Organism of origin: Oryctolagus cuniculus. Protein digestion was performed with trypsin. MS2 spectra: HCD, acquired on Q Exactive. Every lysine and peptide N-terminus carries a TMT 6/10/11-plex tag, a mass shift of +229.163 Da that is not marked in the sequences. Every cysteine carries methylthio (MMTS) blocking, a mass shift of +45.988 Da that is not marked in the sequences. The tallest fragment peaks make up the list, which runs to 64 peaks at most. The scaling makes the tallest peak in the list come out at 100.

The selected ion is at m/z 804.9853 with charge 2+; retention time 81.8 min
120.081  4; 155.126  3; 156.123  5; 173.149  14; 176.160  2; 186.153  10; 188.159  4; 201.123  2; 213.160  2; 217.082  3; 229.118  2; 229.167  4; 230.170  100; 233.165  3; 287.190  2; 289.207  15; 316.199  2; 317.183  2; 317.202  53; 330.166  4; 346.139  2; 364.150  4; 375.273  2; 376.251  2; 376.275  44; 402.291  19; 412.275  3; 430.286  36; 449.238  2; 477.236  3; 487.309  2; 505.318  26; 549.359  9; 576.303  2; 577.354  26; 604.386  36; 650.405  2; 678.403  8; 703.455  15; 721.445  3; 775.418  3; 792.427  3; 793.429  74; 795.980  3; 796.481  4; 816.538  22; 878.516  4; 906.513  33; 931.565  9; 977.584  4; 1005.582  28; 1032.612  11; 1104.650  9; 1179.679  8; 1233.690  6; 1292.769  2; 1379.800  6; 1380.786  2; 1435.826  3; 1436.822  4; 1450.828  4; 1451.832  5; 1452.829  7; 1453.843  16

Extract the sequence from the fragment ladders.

Precursor m/z 804.9853 at 2+ works out to 1607.956 Da neutral mass.

y-ion ladder, read starting at the C-terminus, from H2O plus a proton (19.018):
y1 376.275: +357.257 = K(+229.16)
y2 505.318: +129.043 = E
y3 604.386: +99.068 = V
y4 703.455: +99.069 = V
y5 816.538: +113.083 = L/I
y6 931.565: +115.027 = D
y7 1032.612: +101.047 = T
y8 1179.679: +147.067 = F
y9 1292.769: +113.090 = L/I
MH+ minus the last y ion: 316.19 = S with the terminal +229.16

Start at 1.007 (a proton) and follow the b series from the N-terminus:
b1 317.202: +316.195 = S with the terminal +229.16
b2 430.286: +113.084 = L/I
b3 577.354: +147.068 = F
b4 678.403: +101.049 = T
b5 793.429: +115.026 = D
b6 906.513: +113.084 = L/I
b7 1005.582: +99.069 = V
b8 1104.650: +99.068 = V
b9 1233.690: +129.040 = E
What remains between the final b ion and the whole peptide (MH+, less water)? 357.26 = K(+229.16)

Match = SLFTDLVVEK, mass (calc.) = 1607.954 Da. The mass differences alone cannot distinguish L from I.

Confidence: 0.99
Assigned peaks: imm. F = 120.081, internal DL-CO = 201.123, internal LV = 213.160, internal TD = 217.082, internal DL = 229.118, tag ion = 230.170, a1 = 289.207, b1 = 317.202, internal TDL = 330.166, internal FTD-H2O = 346.139, internal FTD = 364.150, y1 = 376.275, a2 = 402.291, b2-H2O = 412.275, b2 = 430.286, internal LFTD = 477.236, y2-H2O = 487.309, y2 = 505.318, a3 = 549.359, b3 = 577.354, y3 = 604.386, a4 = 650.405, b4 = 678.403, y4 = 703.455, b5-H2O = 775.418, b5 = 793.429, prec-H2O²⁺ = 795.980, prec-H2O²⁺+i = 796.481, y5 = 816.538, a6 = 878.516, b6 = 906.513, y6 = 931.565, a7 = 977.584, b7 = 1005.582, y7 = 1032.612, b8 = 1104.650, y8 = 1179.679, b9 = 1233.690, y9 = 1292.769